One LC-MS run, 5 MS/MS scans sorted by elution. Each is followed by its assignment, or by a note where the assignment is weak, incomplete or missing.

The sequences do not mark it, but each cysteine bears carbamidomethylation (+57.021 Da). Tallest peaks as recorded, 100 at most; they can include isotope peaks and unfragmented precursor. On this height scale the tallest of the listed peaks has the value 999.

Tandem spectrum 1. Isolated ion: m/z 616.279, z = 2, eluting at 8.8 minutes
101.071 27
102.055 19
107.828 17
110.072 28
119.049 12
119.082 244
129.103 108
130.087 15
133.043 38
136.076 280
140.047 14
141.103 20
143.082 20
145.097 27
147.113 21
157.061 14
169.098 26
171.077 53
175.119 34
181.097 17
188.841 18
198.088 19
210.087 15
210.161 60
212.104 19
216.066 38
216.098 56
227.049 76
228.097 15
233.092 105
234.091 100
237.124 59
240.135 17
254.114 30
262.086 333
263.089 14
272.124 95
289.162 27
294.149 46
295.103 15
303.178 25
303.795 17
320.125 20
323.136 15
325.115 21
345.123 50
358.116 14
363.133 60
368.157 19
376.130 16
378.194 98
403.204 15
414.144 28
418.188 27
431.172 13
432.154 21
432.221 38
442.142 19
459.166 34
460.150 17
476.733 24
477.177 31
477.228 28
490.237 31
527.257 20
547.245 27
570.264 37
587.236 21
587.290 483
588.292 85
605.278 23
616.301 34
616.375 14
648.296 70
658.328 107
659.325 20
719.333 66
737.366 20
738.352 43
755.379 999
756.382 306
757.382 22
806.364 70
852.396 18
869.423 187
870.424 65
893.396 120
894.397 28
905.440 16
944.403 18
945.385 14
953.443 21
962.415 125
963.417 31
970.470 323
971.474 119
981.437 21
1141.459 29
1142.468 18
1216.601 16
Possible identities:
* TCTNPAP[Oxidation]ANGGR (0.60)
* other (0.40)
Peak assignments:
ion	m/z
immonium C(cam)	133.043
PA-CO internal	141.103
PA internal	169.098
y1	175.119
TN-H2O internal	198.088
NP internal	212.104
TN internal	216.098
a2	234.091
b2	262.086
b2+i	263.089
y3	289.162
y6(2+)	294.149
b3-H2O	345.123
CTN-H2O internal	358.116
b3	363.133
CTN internal	376.130
y8(2+)	378.194
y4	403.204
b4-H2O	459.166
b4-NH3	460.150
y10-H2O(2+)	476.733
b4	477.177
y10-NH3(2+)	477.228
y6-NH3	570.264
y6	587.290
y6+i	588.292
y7	658.328
y7+i	659.325
y8-NH3	738.352
y8	755.379
y8+i	756.382
y8+2i	757.382
y9-NH3	852.396
y9	869.423
y9+i	870.424
y10-NH3	953.443
y10	970.470
y10+i	971.474

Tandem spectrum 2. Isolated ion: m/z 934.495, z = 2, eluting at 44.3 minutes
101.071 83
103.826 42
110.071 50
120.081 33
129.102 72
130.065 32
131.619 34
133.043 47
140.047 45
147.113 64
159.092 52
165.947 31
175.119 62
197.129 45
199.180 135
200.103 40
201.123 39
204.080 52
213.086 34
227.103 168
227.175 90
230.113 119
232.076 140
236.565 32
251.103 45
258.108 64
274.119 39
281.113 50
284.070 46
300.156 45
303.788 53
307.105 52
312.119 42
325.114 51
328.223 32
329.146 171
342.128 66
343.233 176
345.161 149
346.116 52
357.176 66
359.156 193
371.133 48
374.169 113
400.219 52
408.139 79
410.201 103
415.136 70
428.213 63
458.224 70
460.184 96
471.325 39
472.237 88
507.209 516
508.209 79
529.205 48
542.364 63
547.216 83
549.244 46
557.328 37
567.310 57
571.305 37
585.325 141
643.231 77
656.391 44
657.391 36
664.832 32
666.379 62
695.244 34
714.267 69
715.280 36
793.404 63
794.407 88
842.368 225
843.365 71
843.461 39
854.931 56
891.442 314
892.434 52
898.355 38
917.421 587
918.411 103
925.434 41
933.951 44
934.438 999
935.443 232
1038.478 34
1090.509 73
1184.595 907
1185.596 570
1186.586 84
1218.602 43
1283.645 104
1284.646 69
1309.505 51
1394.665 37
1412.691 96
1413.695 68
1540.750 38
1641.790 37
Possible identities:
* LLTQEVPEDWDAKPVK (0.99)
Termini: one end was not made by the enzyme
Order not fixed by the main ion series: P7-D9, W10-D11, P14-V15
Peak assignments:
ion	m/z
immonium Q	101.071
y1-H2O	129.102
y1	147.113
immonium W	159.092
a2	199.180
b2	227.175
b3	328.223
PED internal	342.128
y3	343.233
QEV internal	357.176
TQE internal	359.156
TQEV internal	458.224
y4	471.325
LTQE internal	472.237
y5	542.364
a5	557.328
b5-H2O	567.310
b5	585.325
PEDWD internal	643.231
b6-H2O	666.379
PEDWDA internal	714.267
y7	843.461
y10	1184.595
y10+i	1185.596
y11	1283.645
y11+i	1284.646
y12-H2O	1394.665
y12	1412.691
y12+i	1413.695
y13	1540.750
y14	1641.790

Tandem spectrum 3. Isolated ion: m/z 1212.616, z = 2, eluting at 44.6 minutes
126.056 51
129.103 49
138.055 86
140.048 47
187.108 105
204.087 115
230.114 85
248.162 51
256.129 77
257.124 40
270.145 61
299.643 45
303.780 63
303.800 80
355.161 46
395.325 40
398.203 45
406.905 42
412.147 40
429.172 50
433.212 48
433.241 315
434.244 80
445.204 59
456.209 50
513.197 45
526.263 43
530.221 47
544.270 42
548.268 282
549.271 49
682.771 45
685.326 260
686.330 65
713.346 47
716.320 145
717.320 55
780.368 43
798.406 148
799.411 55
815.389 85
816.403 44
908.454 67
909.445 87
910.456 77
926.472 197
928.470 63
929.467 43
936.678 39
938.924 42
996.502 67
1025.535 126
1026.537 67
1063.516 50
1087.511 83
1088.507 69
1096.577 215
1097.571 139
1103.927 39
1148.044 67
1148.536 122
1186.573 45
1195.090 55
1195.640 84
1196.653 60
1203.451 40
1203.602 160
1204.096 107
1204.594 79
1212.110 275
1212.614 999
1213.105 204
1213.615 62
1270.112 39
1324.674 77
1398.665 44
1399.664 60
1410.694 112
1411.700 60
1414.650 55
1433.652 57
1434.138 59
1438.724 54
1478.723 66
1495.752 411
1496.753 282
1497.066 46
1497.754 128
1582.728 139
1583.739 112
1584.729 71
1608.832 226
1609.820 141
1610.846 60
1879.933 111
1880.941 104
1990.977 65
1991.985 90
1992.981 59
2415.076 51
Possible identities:
* VSTQQGDVLGNEVAVQLHN[Deamidated]GQTK with an M+1 precursor (0.85)
* other (0.15)
Order not fixed by the main ion series: V1-S2, T3-Q5, G6-D7, G20-Q21, T22-K23
Peak assignments:
ion	m/z
y1-H2O	129.103
b2	187.108
TQ internal	230.114
y2	248.162
QQ internal	257.124
b3-H2O	270.145
b4-H2O	398.203
QQGD internal	429.172
y4	433.241
y4+i	434.244
STQQ internal	445.204
b5-H2O	526.263
b5	544.270
y5	548.268
y5+i	549.271
y6	685.326
y6+i	686.330
b7	716.320
b7+i	717.320
y7	798.406
y7+i	799.411
b8	815.389
y8-H2O	908.454
y8-NH3	909.445
y8-NH3+i	910.456
y8	926.472
b9	928.470
b9+i	929.467
y9	1025.535
y9+i	1026.537
y10	1096.577
y10+i	1097.571
y11	1195.640
y11+i	1196.653
precursor-NH3(2+)	1203.602
precursor-NH3(2+)+i	1204.096
precursor-NH3(2+)+2i	1204.594
precursor(2+)	1212.110
precursor(2+)+i	1212.614
precursor(2+)+2i	1213.105
precursor(2+)+3i	1213.615
y12	1324.674
b14	1398.665
b14+i	1399.664
y13	1438.724
y14-NH3	1478.723
y14	1495.752
y14+i	1496.753
y14+2i	1497.754
y15	1608.832
y18	1879.933
y18+i	1880.941
b19	1990.977
b19+i	1991.985
b19+2i	1992.981

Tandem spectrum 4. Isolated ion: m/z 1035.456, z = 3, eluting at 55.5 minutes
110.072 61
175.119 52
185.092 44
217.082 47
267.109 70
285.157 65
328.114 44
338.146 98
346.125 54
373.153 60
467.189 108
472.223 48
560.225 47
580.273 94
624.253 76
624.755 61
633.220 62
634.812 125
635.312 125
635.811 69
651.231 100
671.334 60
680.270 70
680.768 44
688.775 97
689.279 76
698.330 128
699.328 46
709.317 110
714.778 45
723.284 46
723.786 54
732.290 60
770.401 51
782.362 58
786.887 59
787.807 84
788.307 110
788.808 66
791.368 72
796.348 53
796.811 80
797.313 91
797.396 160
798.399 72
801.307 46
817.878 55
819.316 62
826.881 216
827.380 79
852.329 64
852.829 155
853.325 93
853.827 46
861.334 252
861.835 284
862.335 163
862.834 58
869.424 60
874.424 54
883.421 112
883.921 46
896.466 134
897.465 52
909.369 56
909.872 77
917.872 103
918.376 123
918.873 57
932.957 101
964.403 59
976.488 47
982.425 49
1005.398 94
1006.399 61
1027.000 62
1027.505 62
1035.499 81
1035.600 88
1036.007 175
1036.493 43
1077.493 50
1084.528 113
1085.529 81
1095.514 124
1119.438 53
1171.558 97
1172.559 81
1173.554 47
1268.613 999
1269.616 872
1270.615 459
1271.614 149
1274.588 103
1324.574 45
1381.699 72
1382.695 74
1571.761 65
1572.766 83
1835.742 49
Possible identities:
* EHCH[Oxidation]APAWNQESDELPTGMVVSCLYR with an M+2 precursor (0.80)
* EH[Oxidation]CHAPAWNQESDELPTGMVVSCLYR with an M+2 precursor (0.05)
* other (0.15)
Peak assignments, assuming the first:
ion	m/z
immonium H	110.072
y1	175.119
b2	267.109
b9(2+)	560.225
b10(2+)	624.253
b10(2+)+i	624.755
b5-H2O	633.220
b5	651.231
b11(2+)	688.775
b11(2+)+i	689.279
y5	698.330
y5+i	699.328
b12-H2O(2+)	723.284
b12-NH3(2+)	723.786
b12(2+)	732.290
y6	797.396
y6+i	798.399
b7-H2O	801.307
b7	819.316
y7	896.466
y7+i	897.465
b8	1005.398
b8+i	1006.399
y9	1084.528
y9+i	1085.529
b9	1119.438

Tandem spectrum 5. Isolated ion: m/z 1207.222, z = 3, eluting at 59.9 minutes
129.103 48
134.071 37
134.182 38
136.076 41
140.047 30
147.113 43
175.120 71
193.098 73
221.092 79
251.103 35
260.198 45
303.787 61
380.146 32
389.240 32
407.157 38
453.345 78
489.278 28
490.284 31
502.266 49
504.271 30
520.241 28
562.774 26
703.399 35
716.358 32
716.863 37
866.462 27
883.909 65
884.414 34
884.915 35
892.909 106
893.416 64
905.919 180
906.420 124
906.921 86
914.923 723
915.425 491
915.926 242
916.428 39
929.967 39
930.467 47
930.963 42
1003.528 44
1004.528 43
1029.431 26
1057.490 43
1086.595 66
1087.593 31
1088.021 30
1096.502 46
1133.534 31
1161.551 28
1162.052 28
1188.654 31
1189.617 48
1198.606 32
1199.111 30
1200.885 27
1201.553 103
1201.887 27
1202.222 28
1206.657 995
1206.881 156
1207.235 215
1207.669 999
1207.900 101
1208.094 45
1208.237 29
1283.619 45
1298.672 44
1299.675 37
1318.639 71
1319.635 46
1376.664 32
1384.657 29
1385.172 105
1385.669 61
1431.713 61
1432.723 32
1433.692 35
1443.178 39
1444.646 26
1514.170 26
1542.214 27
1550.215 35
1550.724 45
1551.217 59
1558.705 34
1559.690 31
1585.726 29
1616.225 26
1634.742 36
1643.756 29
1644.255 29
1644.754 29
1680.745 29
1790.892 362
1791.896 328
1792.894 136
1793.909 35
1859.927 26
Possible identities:
* GYIDASEDGFN[Deamidated]KFNSDGQELIEADHYAKDEIK (0.45)
* GYIDASEDGFNKFNSDGQELIEADHYAKDEIK with an M+1 precursor (0.40)
* GYIDASEDGFNKFN[Deamidated]SDGQELIEADHYAKDEIK (0.10)
Peak assignments, assuming the first:
ion	m/z
y1-H2O	129.103
immonium Y	136.076
y1	147.113
a2	193.098
b2	221.092
y2	260.198
y3	389.240
y8(2+)	502.266
y4	504.271
b5	520.241
y6	703.399
y12(2+)	716.358
y12(2+)+i	716.863
y7	866.462
y16(2+)	929.967
y16(2+)+i	930.467
y16(2+)+2i	930.963
y8	1003.528
y8+i	1004.528
b19-H2O(2+)	1029.431
y19(2+)	1088.021
y20(2+)	1161.551
y20(2+)+i	1162.052
precursor-NH3(3+)	1201.553
precursor-NH3(3+)+i	1201.887
precursor-NH3(3+)+2i	1202.222
y11	1318.639
y11+i	1319.635
y24-NH3(2+)	1376.664
y24(2+)	1385.172
y24(2+)+i	1385.669
y12	1431.713
y12+i	1432.723
y25-H2O(2+)	1433.692
y27-NH3(2+)	1542.214
b28-NH3(2+)	1550.215
b28-NH3(2+)+i	1550.724
b28-NH3(2+)+2i	1551.217
b28(2+)	1558.705
b29(2+)	1616.225
y29-H2O(2+)	1634.742
y29(2+)	1643.756
y29(2+)+i	1644.255
y29(2+)+2i	1644.754
b30(2+)	1680.745

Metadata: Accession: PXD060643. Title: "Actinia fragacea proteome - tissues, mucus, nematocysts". In terms of species, the sample is from Actinia fragacea. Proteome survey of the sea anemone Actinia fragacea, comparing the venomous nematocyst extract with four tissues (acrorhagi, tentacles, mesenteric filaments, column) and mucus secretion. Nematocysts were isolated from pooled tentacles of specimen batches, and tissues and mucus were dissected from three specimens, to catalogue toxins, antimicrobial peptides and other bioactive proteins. Sample details: extract: SDT buffer protein extract, trypsin digest. Proteolysis: trypsin. How were the spectra acquired? On Q Exactive HF, using HCD.